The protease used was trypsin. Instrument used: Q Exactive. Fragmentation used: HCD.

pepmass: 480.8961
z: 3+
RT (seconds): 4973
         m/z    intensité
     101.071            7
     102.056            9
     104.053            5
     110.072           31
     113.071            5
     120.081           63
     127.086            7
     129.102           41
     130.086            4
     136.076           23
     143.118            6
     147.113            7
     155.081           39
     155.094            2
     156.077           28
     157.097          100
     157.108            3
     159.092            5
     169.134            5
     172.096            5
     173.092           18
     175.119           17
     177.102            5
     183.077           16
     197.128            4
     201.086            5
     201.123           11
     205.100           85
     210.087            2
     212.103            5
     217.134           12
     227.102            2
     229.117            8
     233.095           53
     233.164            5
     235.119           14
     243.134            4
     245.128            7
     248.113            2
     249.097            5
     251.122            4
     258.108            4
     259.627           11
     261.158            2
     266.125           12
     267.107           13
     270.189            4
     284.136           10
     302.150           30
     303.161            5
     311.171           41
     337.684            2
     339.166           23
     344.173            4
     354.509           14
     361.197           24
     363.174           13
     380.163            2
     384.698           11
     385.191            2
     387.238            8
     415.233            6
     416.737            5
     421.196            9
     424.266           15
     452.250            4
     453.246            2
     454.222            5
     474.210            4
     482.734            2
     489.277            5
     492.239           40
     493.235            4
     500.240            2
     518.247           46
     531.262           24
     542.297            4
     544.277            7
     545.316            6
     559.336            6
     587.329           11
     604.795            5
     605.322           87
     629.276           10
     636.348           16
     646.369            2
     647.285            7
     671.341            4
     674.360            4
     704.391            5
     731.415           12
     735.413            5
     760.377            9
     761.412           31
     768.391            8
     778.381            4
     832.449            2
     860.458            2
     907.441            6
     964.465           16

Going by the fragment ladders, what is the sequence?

Precursor neutral mass is 1439.666 Da (m/z 480.8961, charge state 3+).

y ladder from the C-terminus, baseline water + proton = 19.018:
y1 156.077: +137.059 = H
y2 284.136: +128.059 = Q
y3 421.196: +137.060 = H
y4 518.247: +97.051 = P
y5 647.285: +129.038 = E
y6 760.377: +113.092 = L/I
y7 907.441: +147.064 = F
y8 964.465: +57.024 = G
Step from the last y ion to MH+: 476.21 = an unread stretch

b series, N-terminal end first, starting from the mass of a proton (1.007):
b2 233.095: +232.088 = perhaps M + T (order unknown)
b3 380.163: +147.068 = F

Joining the ladders at b 380.163 and y 964.465: 97.05 = P

What the steps support is <gap 232.088>FPGFLEPHQH; they leave the rest open. Read L as L or I.

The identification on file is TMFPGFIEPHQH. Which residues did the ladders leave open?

232.088 Da is TM, whose residues add up to 232.088.
Whole peptide: calculated 1439.666 Da, measured 1439.666.

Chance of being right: 99%
Matched peaks: 205.100 (a2), 120.081 (imm(F)), 233.095 (b2), 518.247 (y4), 110.072 (imm(H)), 302.150 (int FPG), 156.077 (y1), 531.262 (y9++), 964.465 (y8), 354.509 (y9+++), 267.107 (y2-NH3), 363.174 (int PHQ), 266.125 (y2-H2O), 259.627 (y4++), 629.276 (y5-H2O), 284.136 (y2), 421.196 (y3), 760.377 (y6), 102.056 (imm(E)), 544.277 (int PGFIE), 647.285 (y5), 101.071 (imm(Q)), 907.441 (y7), 415.233 (int PGFI), 104.053 (imm(M)), 604.795 (y10++), 454.222 (y7++), 380.163 (b3), 482.734 (y8++), 500.240 (y4-H2O)